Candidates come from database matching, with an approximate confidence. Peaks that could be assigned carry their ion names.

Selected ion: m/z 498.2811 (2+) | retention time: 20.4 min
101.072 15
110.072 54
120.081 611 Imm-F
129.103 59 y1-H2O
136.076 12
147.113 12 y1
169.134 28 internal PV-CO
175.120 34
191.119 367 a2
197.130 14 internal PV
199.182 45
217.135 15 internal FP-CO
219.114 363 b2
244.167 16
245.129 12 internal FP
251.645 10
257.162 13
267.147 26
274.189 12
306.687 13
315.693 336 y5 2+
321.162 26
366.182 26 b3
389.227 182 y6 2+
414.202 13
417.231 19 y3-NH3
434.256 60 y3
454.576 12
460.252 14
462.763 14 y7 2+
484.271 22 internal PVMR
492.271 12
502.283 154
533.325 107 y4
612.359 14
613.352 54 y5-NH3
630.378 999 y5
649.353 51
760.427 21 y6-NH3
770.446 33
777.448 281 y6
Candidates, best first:
#1 AFFPVMRK: confident
Modifications: none; Precursor error: +5.4 ppm; Intensity explained: 86%; Cleavages seen: 6 of 7; Protein match: Methylenetetrahydrofolate reductase (DEACI_0514, A0A8S0X389); Protein positions: 378-385; Species: Acididesulfobacillus acetoxydans; Order taken from the database: M6-R7

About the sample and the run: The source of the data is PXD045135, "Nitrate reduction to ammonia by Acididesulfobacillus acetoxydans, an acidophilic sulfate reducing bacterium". Material from Acididesulfobacillus acetoxydans was analysed. Sample conditions: strain: DSM 29876; material: cells; medium: anoxic basal medium with glycerol and yeast extract; time: mid-exponential phase; treatment: sulfate as electron acceptor (20 mM sulfate). The protease here was trypsin. Fragment spectra were generated by HCD and measured on Orbitrap Exploris 480.